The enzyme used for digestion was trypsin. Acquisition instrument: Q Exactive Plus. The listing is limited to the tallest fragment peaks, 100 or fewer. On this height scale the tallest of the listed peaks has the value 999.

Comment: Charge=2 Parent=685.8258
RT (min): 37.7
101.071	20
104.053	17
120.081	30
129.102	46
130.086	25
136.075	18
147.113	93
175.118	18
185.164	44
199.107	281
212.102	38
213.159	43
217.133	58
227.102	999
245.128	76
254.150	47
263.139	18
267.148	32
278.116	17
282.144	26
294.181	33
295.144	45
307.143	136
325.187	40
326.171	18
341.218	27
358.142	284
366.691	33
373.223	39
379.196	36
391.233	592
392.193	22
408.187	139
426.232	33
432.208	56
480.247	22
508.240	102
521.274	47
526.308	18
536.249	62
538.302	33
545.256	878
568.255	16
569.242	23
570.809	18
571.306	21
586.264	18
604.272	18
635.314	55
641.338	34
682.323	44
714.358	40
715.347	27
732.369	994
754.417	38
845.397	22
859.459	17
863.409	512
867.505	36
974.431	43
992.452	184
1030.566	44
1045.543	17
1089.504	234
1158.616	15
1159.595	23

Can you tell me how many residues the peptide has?
Its length is 12 residues.

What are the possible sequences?
[Gln->pyro-Glu]-QAVPEMPNLTC[Carbamidomethyl]K
Certainty: almost certain, 99%
Other contenders: none

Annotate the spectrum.
101.071 -> imm Q; 104.053 -> imm M; 129.102 -> y1-H2O; 130.086 -> y1-NH3; 147.113 -> y1; 199.107 -> PE-CO internal; 212.102 -> PN internal; 227.102 -> PE internal; 254.150 -> a3; 282.144 -> b3; 307.143 -> y2; 325.187 -> PNL internal; 326.171 -> VPE internal; 358.142 -> PEM internal; 366.691 -> y6²⁺; 379.196 -> b4; 408.187 -> y3; 426.232 -> PNLT internal; 432.208 -> y7²⁺; 480.247 -> a5; 508.240 -> b5; 521.274 -> y4; 536.249 -> y9-H2O²⁺; 545.256 -> y9²⁺; 569.242 -> PEMPN internal; 586.264 -> PNLTC[Carbamidomethyl] internal; 635.314 -> y5; 682.323 -> PEMPNL internal; 714.358 -> y6-H2O; 715.347 -> y6-NH3; 732.369 -> y6; 845.397 -> y7-H2O; 863.409 -> y7; 992.452 -> y8; 1089.504 -> y9

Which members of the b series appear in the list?
b3, b4 and b5.